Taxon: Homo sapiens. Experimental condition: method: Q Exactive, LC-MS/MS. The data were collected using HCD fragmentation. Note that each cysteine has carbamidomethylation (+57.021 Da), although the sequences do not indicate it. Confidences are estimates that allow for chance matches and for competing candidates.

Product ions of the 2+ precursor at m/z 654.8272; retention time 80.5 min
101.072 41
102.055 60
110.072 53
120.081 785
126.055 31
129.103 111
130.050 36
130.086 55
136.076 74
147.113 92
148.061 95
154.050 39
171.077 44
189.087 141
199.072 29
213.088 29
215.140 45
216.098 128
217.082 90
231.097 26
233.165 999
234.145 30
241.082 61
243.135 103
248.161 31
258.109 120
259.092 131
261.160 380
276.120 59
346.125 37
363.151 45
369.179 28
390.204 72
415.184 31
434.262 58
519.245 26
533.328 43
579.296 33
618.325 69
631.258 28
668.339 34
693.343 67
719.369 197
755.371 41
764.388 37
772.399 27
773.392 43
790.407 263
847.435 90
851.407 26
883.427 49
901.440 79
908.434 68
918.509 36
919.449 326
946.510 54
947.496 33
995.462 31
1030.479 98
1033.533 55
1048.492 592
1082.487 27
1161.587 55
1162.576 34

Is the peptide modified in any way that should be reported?
No.

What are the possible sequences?
  FLEEATRVSQE: 99%

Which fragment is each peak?
101.07: Imm-Q
102.06: Imm-E
120.08: Imm-F
130.05: y1-H2O
148.06: y1
215.14: internal-LE-CO
216.10: internal-SQ
233.17: a2
243.14: internal-LE
258.11: y2-H2O
259.09: y2-NH3
261.16: b2
276.12: y2
346.13: y3-NH3
363.15: y3
390.20: b3
519.25: b4
618.33: y5
719.37: y6
772.40: y7-H2O
790.41: y7
847.44: b7
901.44: y8-H2O
919.45: y8
1030.48: y9-H2O
1033.53: b9
1048.49: y9
1161.59: b10

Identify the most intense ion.
Identity of m/z 233.165: a2 - the first 2 residues (FL), charge 1+, minus CO.

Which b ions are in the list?
b2, b3, b4, b7, b9 and b10.

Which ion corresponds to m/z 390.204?
Peak m/z 390.204 -> b3: the first 3 residues (FLE), charge 1+.